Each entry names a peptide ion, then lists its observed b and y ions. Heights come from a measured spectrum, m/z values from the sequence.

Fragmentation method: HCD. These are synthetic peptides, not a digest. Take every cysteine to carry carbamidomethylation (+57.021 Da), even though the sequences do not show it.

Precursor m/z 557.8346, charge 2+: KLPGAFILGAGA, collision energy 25
147.076 92 y2
218.114 18 y3
242.186 53 b2
275.135 37 y4
388.219 33 y5
420.771 11 b8++
449.281 39 b9++
467.298 14 b5
484.800 36 b10++
501.303 7 y6
513.311 29 b11++
614.366 14 b6
648.372 12 y7
727.450 43 b7
840.534 69 b8
873.483 97 y10
897.556 59 b9
968.593 100 b10
1025.614 15 b11

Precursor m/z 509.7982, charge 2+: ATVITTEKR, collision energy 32
173.092 23 b2
175.119 68 y1
303.214 14 y2
374.222 15 y6++
423.756 18 y7++
533.304 29 y4
634.352 100 y5
747.436 69 y6
846.504 31 y7

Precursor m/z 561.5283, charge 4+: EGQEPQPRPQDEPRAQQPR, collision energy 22
187.071 1 b2
315.130 1 b3
426.744 4 y7++
441.225 1 y11+++
444.173 1 b4
491.265 2 y8++
493.259 1 y12+++
525.610 23 y13+++
541.225 1 b5
548.778 1 y9++
548.929 1 b14+++
568.296 3 y14+++
600.647 100 y15+++
631.792 1 b11++
643.661 16 y16+++
661.334 3 y11++
686.347 3 y17+++
696.313 1 b12++
705.354 3 y18+++

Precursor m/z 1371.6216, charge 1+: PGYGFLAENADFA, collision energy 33
155.081 25 b2
237.123 3 y2
318.145 42 b3
375.166 60 b4
423.187 3 y4
522.235 100 b5
635.319 61 b6
706.356 33 b7
835.398 42 b8
850.394 2 y8
949.441 16 b9
1020.479 10 b10
1135.505 19 b11

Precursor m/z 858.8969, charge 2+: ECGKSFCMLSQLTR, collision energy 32
175.119 41 y1
290.081 12 b2
389.251 23 y3
517.309 12 y4
604.341 30 y5
685.850 8 y11++
714.360 17 y12++
717.425 21 y6
794.376 8 y13++
848.466 22 y7
1008.497 39 y8
1155.565 58 y9
1242.597 100 y10
1427.713 16 y12

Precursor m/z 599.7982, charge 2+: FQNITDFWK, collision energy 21
147.113 4 y1
276.134 63 b2
333.192 4 y2
390.177 13 b3
462.235 1 y7++
480.261 6 y3
503.261 11 b4
526.264 10 y8++
595.287 6 y4
604.309 2 b5
696.335 30 y5
719.336 2 b6
809.419 14 y6
866.404 1 b7
923.462 100 y7
1051.521 2 y8
1052.484 3 b8

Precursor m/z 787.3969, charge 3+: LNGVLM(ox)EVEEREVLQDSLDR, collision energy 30
175.119 16 y1
228.134 24 b2
285.156 39 b3
384.224 13 b4
490.262 23 y4
605.289 7 y5
615.826 6 y10++
680.347 15 y11++
733.348 10 y6
744.868 23 y12++
794.402 28 y13++
846.432 15 y7
858.924 45 y14++
932.441 50 y15++
988.983 100 y16++
1036.022 25 b18++
1038.518 13 y17++
1067.028 40 y18++
1074.543 8 y9
1124.050 21 y19++
1130.540 7 b10

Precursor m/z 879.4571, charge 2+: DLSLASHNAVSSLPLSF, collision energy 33
166.086 16 y1
229.118 6 b2
253.118 41 y2
316.150 5 b3
366.202 8 y3
419.706 1 b8++
429.234 2 b4
455.225 13 b9++
463.255 100 y4
500.271 3 b5
504.759 12 b10++
548.275 3 b11++
576.339 5 y5
587.304 2 b6
591.791 1 b12++
648.333 1 b13++
663.371 1 y6
696.859 1 b14++
724.362 8 b7
750.403 1 y7
838.405 15 b8
909.442 34 b9
1008.511 28 b10
1095.543 9 b11
1182.575 10 b12
1295.659 12 b13